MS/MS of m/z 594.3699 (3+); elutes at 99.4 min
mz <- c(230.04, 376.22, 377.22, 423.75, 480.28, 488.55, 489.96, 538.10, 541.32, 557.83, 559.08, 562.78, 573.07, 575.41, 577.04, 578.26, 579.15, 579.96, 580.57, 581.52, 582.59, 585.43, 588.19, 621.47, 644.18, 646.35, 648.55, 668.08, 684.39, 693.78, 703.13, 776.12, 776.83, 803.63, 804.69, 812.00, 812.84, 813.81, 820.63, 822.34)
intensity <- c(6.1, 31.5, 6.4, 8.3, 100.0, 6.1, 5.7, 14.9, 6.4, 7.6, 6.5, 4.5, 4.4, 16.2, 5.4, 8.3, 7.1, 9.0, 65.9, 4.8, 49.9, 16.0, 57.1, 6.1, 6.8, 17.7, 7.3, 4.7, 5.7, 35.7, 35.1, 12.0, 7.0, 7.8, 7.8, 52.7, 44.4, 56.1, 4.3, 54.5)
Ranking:
#1 [TMT6plex]-GFC[Carbamidomethyl]IDILK[TMT6plex]K[TMT6plex]	95%
Mods: a TMT 6/10/11-plex tag on the N-terminus, carbamidomethylation on C3, a TMT 6/10/11-plex tag on K8 and a TMT 6/10/11-plex tag on K9
Chemical formula: C74[13C]12H144N15[15N]3O19S
Error: -0.6 ppm
Intensity explained: 28%
Cleavages seen: 4 of 8
Stretches of unproven order: G1-I4, L7-K8
Annotated peaks: 376.22 y1, 377.22 y1 iso1, 423.75 y3++, 480.28 y4++, 538.10 y5++, 585.43 y6-H2O++, 822.34 b5

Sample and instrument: Sample species: Mus musculus. Peptides were generated by digestion with trypsin. Spectra were acquired by CID fragmentation. Fragments were measured at unit resolution, so match them within 0.5 m/z.